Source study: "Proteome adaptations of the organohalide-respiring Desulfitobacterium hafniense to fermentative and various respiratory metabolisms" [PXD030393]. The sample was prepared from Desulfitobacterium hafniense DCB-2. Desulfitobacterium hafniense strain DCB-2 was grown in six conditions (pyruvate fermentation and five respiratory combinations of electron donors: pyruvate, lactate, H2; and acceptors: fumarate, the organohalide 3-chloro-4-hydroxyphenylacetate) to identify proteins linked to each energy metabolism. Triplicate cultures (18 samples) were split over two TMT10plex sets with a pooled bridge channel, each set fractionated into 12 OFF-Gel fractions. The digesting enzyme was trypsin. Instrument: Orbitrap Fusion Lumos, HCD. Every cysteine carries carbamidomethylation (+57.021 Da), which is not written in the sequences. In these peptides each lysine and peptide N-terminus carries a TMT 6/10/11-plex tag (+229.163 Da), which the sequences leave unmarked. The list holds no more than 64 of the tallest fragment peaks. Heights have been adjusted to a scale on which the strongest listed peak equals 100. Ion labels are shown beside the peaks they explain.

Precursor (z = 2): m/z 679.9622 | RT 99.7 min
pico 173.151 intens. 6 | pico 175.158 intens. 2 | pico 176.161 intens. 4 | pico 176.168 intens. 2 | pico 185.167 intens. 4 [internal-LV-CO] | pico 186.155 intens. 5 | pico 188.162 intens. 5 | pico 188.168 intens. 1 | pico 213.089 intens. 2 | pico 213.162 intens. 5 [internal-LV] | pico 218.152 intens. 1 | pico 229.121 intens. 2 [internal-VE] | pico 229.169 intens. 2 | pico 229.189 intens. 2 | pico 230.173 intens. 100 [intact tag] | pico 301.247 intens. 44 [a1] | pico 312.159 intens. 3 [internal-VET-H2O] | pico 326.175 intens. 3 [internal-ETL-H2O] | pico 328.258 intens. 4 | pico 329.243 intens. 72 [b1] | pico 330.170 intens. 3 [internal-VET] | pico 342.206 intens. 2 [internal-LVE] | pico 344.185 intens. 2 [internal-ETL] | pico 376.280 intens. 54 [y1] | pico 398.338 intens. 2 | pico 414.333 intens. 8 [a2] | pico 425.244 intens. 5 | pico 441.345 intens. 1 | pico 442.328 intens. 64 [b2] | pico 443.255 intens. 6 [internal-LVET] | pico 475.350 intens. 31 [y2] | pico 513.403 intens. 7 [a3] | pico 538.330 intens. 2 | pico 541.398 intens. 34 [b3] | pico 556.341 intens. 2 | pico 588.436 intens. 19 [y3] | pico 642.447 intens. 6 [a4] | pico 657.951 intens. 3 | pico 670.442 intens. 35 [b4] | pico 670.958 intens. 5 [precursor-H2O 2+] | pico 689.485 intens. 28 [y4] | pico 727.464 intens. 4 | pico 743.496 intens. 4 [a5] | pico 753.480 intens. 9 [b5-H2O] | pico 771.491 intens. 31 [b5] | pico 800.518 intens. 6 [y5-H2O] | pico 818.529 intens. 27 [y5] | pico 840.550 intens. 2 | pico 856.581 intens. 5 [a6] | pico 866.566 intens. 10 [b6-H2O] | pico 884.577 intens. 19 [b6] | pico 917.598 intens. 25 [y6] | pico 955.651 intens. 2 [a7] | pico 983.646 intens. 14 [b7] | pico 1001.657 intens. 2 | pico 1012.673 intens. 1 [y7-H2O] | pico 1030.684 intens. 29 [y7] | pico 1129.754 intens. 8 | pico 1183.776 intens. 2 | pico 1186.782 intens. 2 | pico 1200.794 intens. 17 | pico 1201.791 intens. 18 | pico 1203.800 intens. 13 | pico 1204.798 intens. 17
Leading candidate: VLVETLVK - 99%
Elemental formula: C58[13C]8H117N11[15N]2O16
Calculated mass: 1357.8950 Da
Error: +10.9 ppm
Share of listed intensity explained: 84%
Cleavages seen: 7 of 7
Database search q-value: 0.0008
Organism: Desulfitobacterium hafniense
Observed mass: 1357.910 Da
Order taken from the database: none